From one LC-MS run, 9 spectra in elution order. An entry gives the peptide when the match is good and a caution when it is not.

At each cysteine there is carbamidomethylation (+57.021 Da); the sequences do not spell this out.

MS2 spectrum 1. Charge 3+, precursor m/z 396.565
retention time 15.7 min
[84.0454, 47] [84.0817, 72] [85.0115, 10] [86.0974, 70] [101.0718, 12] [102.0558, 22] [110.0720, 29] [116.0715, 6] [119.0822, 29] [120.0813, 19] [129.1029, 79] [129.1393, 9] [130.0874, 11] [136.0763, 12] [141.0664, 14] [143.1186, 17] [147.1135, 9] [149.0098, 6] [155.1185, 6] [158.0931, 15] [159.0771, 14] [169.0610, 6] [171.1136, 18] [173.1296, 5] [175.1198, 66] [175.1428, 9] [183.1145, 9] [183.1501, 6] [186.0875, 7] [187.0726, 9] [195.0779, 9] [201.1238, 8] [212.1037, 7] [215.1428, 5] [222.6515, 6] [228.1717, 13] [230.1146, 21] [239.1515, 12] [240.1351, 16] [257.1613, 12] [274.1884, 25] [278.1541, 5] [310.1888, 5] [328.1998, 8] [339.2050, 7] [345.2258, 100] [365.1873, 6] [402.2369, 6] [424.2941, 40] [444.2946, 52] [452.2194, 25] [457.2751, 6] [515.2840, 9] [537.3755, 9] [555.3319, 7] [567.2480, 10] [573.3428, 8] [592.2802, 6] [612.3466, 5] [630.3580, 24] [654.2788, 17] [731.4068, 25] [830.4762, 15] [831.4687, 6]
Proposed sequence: TQKVTGEVAVR 0.99
Explained peaks: E-H2O immonium at 84.0454, K-NH3 immonium at 84.0817, Q immonium at 101.0718, E immonium at 102.0558, y1-NH3 at 158.0931, y1 at 175.1198, b2-H2O at 212.1037, y4++ at 222.6515, b2 at 230.1146, y2-NH3 at 257.1613, y2 at 274.1884, y3-NH3 at 328.1998, y3 at 345.2258, y4 at 444.2946, b4 at 457.2751, y5-H2O at 555.3319, y5 at 573.3428, y6-H2O at 612.3466, y6 at 630.3580, y7 at 731.4068, y8 at 830.4762

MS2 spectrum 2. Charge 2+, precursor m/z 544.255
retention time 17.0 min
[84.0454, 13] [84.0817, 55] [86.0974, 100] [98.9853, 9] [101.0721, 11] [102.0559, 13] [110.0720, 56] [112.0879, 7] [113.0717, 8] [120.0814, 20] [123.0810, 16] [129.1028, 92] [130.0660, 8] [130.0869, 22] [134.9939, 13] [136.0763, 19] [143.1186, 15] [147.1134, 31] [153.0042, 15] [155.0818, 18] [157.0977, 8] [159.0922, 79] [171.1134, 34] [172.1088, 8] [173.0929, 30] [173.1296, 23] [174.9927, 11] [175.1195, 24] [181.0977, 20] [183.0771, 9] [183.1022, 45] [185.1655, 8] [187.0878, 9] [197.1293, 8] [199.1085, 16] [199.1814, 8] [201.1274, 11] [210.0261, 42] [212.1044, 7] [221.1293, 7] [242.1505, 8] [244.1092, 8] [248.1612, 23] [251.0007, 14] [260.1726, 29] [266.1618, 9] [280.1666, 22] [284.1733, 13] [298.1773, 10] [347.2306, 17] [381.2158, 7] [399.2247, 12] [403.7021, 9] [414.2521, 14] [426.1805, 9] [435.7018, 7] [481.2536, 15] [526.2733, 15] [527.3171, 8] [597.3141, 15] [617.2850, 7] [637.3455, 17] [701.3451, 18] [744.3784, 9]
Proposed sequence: EAWGVGM(ox)GHK 0.90
Explained peaks: E-H2O immonium at 84.0454, K-NH3 immonium at 84.0817, a1 at 102.0559, H immonium at 110.0720, y1-H2O at 129.1028, y1-NH3 at 130.0869, y1 at 147.1134, W immonium at 159.0922, a2 at 173.0929, b2-H2O at 183.0771, y2-H2O at 266.1618, y2 at 284.1733, b4-H2O at 426.1805, y8-NH3++ at 435.7018, y5-CH4SO at 481.2536, y7-CH4SO at 637.3455, y7 at 701.3451

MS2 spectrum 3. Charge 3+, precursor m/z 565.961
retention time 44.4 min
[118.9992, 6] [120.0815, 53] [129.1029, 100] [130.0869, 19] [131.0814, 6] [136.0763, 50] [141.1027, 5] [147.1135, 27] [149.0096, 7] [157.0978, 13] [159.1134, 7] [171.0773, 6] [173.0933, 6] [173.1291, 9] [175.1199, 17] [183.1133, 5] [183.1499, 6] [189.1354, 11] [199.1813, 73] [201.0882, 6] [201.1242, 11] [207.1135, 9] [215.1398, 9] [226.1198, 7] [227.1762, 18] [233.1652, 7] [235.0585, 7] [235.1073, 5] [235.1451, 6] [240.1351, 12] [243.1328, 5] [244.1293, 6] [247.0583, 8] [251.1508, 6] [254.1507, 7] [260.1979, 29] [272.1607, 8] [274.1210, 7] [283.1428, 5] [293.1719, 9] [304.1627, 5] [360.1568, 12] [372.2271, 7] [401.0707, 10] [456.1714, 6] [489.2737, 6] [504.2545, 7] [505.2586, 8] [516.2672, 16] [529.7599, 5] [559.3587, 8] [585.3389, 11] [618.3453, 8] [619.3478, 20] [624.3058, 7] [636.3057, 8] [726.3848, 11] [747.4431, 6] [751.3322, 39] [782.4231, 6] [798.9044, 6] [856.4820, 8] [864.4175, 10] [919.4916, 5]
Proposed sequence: VGSFEKEGDKPFDLK 0.99
Explained peaks: F immonium at 120.0815, a2 at 129.1029, y1-NH3 at 130.0869, y1 at 147.1135, b2 at 157.0978, b3-H2O at 226.1198, b3 at 244.1293, y2 at 260.1979, int PFD at 360.1568, y5 at 619.3478, y6 at 747.4431, y14++ at 798.9044, y8 at 919.4916

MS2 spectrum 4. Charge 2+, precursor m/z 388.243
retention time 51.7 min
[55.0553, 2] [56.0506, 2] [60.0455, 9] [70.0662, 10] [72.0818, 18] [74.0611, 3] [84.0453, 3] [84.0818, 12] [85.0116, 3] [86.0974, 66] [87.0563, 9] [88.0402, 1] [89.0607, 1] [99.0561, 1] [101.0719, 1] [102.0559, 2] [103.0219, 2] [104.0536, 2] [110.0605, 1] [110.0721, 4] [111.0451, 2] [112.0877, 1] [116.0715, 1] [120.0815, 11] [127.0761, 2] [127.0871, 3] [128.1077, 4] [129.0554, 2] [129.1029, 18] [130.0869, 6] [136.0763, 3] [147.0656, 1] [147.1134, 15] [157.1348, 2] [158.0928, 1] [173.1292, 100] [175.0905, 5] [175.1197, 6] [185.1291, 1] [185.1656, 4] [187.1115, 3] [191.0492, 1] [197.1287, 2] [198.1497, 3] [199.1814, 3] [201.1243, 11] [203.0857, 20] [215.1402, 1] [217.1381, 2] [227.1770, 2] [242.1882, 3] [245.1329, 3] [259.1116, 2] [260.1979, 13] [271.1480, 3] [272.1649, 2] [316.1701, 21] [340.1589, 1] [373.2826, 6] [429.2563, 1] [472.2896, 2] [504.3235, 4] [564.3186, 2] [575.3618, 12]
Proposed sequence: SLAMLLK 0.99
Explained peaks: a1 at 60.0455, K-NH3 immonium at 84.0818, L/I immonium at 86.0974, M immonium at 104.0536, y1-H2O at 129.1029, y1-NH3 at 130.0869, y1 at 147.1134, int LA-CO at 157.1348, a2 at 173.1292, int AM-CO at 175.0905, int LA at 185.1291, int LL-CO at 199.1814, b2 at 201.1243, int AM at 203.0857, int ML-CO at 217.1381, int LL at 227.1770, y2-H2O at 242.1882, int ML at 245.1329, y2 at 260.1979, b3 at 272.1649, int LAM at 316.1701, y3 at 373.2826, int LAML at 429.2563, y4 at 504.3235, y5 at 575.3618

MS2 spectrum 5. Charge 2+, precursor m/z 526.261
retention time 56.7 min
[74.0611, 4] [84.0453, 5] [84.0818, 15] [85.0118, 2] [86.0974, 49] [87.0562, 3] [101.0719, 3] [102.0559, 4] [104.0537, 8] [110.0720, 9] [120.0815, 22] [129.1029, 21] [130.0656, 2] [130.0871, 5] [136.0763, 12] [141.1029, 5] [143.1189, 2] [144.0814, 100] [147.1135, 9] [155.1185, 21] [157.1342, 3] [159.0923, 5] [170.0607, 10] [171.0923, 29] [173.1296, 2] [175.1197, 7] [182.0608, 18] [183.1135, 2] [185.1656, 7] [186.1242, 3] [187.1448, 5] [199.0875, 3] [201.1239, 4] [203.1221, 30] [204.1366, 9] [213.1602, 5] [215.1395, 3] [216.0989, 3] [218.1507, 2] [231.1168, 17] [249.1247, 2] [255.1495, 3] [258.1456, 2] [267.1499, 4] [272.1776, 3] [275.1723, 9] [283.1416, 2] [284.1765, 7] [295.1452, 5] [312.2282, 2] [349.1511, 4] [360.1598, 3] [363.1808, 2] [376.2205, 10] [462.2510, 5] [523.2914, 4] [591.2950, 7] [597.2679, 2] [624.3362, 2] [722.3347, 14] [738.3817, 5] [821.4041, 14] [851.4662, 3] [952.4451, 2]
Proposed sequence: VMVMEVMGR 0.99
Explained peaks: E-H2O immonium at 84.0453, E immonium at 102.0559, M immonium at 104.0537, y1 at 175.1197, a2 at 203.1221, b2 at 231.1168, y3 at 363.1808, y4 at 462.2510, y5 at 591.2950, y6 at 722.3347, y7 at 821.4041, y8 at 952.4451

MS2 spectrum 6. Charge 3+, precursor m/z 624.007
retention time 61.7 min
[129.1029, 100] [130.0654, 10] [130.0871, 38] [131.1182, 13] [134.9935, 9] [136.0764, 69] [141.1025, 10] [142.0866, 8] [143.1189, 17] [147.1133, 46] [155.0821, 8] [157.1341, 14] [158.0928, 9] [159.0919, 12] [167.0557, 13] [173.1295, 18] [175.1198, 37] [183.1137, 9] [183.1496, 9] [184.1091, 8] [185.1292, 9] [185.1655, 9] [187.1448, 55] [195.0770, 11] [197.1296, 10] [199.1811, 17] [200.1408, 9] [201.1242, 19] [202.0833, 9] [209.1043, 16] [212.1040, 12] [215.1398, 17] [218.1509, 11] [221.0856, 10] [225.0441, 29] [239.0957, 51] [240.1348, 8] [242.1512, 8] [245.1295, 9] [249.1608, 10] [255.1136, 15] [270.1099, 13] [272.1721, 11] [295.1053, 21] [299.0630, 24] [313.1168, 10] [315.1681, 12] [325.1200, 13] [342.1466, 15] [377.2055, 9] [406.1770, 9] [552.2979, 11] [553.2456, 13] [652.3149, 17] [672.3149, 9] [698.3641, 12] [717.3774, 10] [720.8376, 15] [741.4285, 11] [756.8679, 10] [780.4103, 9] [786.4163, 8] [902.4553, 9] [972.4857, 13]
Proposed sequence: HALFTQFGNIAVHSTVK 0.90
Explained peaks: y1-H2O at 129.1029, y1-NH3 at 130.0871, y1 at 147.1133, b2 at 209.1043, b5-H2O at 552.2979, b6 at 698.3641, y7 at 741.4285, b8 at 902.4553

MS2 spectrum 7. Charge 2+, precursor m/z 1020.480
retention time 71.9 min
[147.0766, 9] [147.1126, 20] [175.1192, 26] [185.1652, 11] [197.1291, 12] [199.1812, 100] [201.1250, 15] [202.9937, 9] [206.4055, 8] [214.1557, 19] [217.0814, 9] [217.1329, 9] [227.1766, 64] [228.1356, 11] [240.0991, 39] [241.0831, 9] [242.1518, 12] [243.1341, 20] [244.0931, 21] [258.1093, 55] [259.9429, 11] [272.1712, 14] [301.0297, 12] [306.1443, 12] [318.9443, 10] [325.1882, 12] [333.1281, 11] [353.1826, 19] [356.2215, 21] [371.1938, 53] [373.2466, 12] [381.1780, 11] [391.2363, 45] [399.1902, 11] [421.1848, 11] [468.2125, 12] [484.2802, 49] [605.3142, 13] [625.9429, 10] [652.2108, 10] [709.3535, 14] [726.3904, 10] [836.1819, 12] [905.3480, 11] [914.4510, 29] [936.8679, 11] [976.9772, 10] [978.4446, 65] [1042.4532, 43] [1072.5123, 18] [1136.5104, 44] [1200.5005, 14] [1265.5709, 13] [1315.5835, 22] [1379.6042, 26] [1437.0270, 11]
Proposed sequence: IIEQINEGTPEM(ox)M(ox)MPFK 0.35; or IIEQINEGTPEM(ox)MM(ox)PFK 0.30; or IIEQINEGTPEMM(ox)M(ox)PFK 0.25
Explained peaks, assuming the first: y1 at 147.1126, a2 at 199.1812, b2 at 227.1766, int IEQ-H2O at 353.1826, b3 at 356.2215, int IEQ at 371.1938, y3 at 391.2363, b4 at 484.2802, y5-CH4SO at 605.3142, y8-CH4SO at 978.4446, y8 at 1042.4532, y10 at 1200.5005, y12-CH4SO at 1379.6042

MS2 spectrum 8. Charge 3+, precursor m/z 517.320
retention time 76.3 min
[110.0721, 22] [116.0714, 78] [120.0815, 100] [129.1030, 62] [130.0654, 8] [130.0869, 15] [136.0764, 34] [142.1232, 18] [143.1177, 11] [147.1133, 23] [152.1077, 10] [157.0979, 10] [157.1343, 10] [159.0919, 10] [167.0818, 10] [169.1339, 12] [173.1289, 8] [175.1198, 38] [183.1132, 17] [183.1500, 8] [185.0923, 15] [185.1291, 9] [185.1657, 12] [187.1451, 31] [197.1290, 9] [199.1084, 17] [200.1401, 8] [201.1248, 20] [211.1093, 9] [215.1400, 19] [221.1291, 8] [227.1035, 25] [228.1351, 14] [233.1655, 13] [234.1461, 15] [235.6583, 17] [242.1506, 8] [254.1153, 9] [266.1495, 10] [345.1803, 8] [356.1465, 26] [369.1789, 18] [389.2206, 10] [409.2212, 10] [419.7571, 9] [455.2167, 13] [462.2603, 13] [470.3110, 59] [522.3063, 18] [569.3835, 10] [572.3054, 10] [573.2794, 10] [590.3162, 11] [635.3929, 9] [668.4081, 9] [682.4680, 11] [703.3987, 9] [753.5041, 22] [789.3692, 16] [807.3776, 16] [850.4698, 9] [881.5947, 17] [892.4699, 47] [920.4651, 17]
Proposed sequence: LTPEEVKALVPVVR 0.99
Explained peaks: y1 at 175.1198, a2 at 187.1451, b2-H2O at 197.1290, b2 at 215.1400, y4++ at 235.6583, int PEE at 356.1465, int PEEV at 455.2167, y4 at 470.3110, y5 at 569.3835, y12++ at 668.4081, y6 at 682.4680, y7 at 753.5041, b8-H2O at 850.4698, y8 at 881.5947

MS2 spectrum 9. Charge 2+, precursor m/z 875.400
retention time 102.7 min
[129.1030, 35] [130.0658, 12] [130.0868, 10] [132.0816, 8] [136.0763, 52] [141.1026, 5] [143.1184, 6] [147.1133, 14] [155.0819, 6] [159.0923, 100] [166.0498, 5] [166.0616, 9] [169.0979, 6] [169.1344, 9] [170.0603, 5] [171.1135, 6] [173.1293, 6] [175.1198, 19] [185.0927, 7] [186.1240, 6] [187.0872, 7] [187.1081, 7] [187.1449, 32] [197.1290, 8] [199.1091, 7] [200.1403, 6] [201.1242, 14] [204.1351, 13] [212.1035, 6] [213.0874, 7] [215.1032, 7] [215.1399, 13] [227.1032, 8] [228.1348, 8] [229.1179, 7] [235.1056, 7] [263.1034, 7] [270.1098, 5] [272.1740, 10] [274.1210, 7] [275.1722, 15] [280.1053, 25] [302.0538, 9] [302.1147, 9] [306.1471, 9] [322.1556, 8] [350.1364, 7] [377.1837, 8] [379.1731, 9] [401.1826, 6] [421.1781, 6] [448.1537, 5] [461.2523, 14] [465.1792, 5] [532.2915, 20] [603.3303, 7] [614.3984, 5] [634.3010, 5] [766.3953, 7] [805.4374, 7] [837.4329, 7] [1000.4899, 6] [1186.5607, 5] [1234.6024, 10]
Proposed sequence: VDWYDAYAYAAWAGK 0.99
Explained peaks: y1-H2O at 129.1030, y1-NH3 at 130.0868, Y immonium at 136.0763, y1 at 147.1133, W immonium at 159.0923, y2-H2O at 186.1240, a2 at 187.1081, y2 at 204.1351, b2 at 215.1032, int DW-CO at 274.1210, y3 at 275.1722, int DW at 302.1147, int AYA at 306.1471, int YDA at 350.1364, int AYAA at 377.1837, b3 at 401.1826, y4 at 461.2523, int DWY at 465.1792, y5 at 532.2915, y6 at 603.3303, y7 at 766.3953, y8 at 837.4329, y9 at 1000.4899, y11 at 1186.5607

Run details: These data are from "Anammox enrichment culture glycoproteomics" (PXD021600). The study's record names Candidatus Kuenenia stuttgartensis and Candidatus Brocadia sapporoensis. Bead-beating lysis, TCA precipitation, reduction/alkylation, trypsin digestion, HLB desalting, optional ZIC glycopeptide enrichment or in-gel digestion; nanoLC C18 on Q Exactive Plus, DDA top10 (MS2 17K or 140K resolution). Sample conditions: material: enrichment culture biomass. The enzyme used for digestion was trypsin. The spectra were recorded with HCD fragmentation.